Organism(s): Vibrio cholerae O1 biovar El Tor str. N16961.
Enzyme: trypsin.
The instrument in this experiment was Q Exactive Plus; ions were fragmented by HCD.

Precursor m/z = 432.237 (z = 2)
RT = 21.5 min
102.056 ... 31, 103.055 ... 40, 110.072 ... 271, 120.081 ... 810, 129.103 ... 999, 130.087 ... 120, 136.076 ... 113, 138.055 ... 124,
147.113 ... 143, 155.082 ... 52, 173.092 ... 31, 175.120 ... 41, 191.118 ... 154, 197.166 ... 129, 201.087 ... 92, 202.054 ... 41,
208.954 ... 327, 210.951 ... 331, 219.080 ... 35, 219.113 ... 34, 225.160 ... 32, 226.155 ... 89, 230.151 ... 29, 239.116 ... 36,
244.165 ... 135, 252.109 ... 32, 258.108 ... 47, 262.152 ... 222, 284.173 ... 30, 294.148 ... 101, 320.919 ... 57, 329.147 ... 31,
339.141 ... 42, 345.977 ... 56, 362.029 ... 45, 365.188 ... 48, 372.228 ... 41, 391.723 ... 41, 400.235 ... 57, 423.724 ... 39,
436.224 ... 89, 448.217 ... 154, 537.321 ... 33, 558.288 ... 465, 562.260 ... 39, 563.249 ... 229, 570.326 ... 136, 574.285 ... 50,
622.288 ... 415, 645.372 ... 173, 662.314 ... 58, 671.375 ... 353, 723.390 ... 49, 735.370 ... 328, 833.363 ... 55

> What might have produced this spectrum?
KLGEAAM(+15.99)K
Match probability: 0.99

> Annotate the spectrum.
y1 147.11; y2 294.15; y3 365.19; y4 436.22; y6 622.29; y7 735.37; b6 570.33; y1-H2O 129.10; y1-NH3 130.09; y2-CH4SO 230.15; y4-CH4SO 372.23; y6-CH4SO 558.29; y7-CH4SO 671.38; b2-NH3 225.16; precursor-NH3(2+) 423.72; imm. E 102.06

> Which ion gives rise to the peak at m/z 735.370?
The peak at m/z 735.370 is y7: the last 7 residues (LGEAAMK), charge 1+.